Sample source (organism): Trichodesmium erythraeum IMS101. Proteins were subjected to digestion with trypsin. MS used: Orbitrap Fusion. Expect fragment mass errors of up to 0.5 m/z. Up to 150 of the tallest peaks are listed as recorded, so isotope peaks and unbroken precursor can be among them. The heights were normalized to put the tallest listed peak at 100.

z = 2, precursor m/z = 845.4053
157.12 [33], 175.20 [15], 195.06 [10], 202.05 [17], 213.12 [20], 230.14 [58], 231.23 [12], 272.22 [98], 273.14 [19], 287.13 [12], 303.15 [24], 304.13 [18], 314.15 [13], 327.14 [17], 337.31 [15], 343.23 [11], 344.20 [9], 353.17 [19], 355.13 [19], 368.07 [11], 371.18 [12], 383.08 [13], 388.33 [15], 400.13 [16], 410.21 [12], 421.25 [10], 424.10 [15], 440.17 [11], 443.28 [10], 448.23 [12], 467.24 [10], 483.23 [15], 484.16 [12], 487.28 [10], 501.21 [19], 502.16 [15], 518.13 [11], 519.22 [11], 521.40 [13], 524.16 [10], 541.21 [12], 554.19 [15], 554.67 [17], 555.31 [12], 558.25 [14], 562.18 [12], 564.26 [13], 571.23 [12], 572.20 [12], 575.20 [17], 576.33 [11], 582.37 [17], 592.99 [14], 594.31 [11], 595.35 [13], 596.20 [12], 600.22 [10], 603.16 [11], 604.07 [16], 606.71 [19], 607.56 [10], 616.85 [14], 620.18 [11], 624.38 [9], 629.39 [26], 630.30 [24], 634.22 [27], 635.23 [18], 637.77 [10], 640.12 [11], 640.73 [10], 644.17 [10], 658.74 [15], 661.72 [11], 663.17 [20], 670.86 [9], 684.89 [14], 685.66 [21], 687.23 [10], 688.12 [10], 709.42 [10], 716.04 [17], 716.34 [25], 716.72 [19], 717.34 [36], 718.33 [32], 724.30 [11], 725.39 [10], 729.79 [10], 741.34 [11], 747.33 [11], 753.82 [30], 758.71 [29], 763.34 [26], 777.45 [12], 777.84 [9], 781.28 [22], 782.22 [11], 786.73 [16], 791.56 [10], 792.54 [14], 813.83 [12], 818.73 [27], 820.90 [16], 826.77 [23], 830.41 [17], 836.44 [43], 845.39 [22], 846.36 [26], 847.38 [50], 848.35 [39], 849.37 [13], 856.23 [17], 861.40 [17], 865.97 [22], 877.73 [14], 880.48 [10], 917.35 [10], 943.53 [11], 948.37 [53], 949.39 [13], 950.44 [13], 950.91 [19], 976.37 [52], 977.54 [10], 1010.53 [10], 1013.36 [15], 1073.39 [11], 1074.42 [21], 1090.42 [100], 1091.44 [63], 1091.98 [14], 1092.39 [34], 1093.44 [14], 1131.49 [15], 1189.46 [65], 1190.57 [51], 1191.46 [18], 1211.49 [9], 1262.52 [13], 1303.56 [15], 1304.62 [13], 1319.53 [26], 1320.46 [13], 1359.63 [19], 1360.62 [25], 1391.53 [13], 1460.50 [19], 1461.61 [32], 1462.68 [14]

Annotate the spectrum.
175.20: y1
272.22: y2
400.13: y3
629.39: y5
716.34: y6
976.37: y8
1090.42: y9
1359.63: y12
1460.50: y13
230.14: b2
388.33: b4
600.22: b6
157.12: y1-H2O
213.12: b2-NH3
314.15: b3-NH3
371.18: b4-NH3
582.37: b6-H2O
202.05: a2
303.15: a3
572.20: a6
483.23: b5-H2O or y4-H2O
501.21: y4 or b5
1189.46: y10 or b11
836.44: p-H2O++
977.54: y8 iso1
1091.44: y9 iso1

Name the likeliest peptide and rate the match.
TQTGLVNEMSQTQPR (confidence 90%)

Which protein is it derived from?
Cell division protein SepF (sepF, Q10V94), residues 176 to 190.

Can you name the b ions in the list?
b2, b4 and b6.

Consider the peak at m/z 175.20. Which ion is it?
The peak at m/z 175.20 is the ion y1, which here means the last residue (R), charge 1+.

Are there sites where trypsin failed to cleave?
Count: 0.